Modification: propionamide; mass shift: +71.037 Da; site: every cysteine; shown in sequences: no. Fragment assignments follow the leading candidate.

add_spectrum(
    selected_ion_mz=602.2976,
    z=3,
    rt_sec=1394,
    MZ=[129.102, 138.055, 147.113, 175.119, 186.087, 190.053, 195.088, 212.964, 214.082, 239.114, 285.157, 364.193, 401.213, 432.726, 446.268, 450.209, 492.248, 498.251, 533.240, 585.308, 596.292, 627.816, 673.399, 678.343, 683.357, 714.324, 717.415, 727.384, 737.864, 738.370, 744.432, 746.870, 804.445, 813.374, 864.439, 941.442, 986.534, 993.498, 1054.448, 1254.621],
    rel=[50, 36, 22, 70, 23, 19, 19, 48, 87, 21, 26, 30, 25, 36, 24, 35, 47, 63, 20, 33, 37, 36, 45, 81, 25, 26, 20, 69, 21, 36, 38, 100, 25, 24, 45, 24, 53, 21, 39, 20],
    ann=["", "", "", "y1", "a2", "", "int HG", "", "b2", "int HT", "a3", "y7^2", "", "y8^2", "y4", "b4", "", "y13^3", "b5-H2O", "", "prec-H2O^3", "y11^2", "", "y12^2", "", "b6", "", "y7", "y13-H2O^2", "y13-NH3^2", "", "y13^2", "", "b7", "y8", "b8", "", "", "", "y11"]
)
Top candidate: [+27.9949]-NAVHTYVQHGSHLSAR (prob. 0.80)

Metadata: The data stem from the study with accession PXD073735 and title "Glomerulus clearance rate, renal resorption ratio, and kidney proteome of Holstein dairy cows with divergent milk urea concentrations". The sample material stems from Bos taurus. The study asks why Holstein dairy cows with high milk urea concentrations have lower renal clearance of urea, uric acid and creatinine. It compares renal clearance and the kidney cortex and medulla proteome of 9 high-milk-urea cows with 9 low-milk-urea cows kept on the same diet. Sample conditions: strain: German Holstein; material: kidney cortex and medulla; medium: total mixed ration, 15% crude protein. Digestion was done with trypsin. Acquired on Q Exactive HF.